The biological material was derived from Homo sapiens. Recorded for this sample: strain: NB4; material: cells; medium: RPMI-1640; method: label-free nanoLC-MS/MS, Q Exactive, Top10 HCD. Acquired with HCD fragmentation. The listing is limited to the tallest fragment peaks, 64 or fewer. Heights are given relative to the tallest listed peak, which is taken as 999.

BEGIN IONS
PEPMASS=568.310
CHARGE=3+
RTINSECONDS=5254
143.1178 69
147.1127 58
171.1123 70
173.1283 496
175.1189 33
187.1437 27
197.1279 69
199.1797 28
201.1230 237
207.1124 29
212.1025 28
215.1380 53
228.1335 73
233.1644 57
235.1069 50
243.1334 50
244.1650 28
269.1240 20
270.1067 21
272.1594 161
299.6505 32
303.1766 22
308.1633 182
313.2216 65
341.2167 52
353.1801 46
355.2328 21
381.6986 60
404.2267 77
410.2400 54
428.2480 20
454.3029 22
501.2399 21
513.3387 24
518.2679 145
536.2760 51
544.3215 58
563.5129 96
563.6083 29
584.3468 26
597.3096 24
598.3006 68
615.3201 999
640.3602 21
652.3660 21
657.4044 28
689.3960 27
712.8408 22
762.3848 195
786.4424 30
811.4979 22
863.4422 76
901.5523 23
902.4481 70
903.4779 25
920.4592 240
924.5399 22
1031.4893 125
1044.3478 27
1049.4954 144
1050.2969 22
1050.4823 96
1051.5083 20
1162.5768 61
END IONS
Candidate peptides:
* SIAVGLLEGTFPNTGAR: 0.99
PTMs: none
Theoretical neutral mass: 1701.9050 Da
Matched intensity: 77%
Backbone bonds with an ion: 13 of 16
Protein match: Protein transport protein Sec23B (SEC23B, Q15437)
Position in protein: 271-287
Taxon: Homo sapiens
Neutral mass: 1701.908 Da
Annotation: y1+ (175.12), y3+ (303.18), y4+ (404.23), y5+ (518.27), y6+ (615.32), y6++ (308.16), y7+ (762.38), y7++ (381.70), y8+ (863.44), y9+ (920.46), y10+ (1049.50), y11+ (1162.58), b2+ (201.12), b3+ (272.16), b5+ (428.25), y5-NH3+ (501.24), y6-H2O+ (597.31), y6-NH3+ (598.30), y6-NH3++ (299.65), y9-H2O+ (902.45), y10-H2O+ (1031.49), b5-H2O+ (410.24), a2+ (173.13), a3+ (244.17), int(AV-CO) (143.12), int(AV) (171.11), int(PN) (212.10), int(LE-CO) (215.14), int(AVG) (228.13), int(LE) (243.13), int(IAVG) (341.22)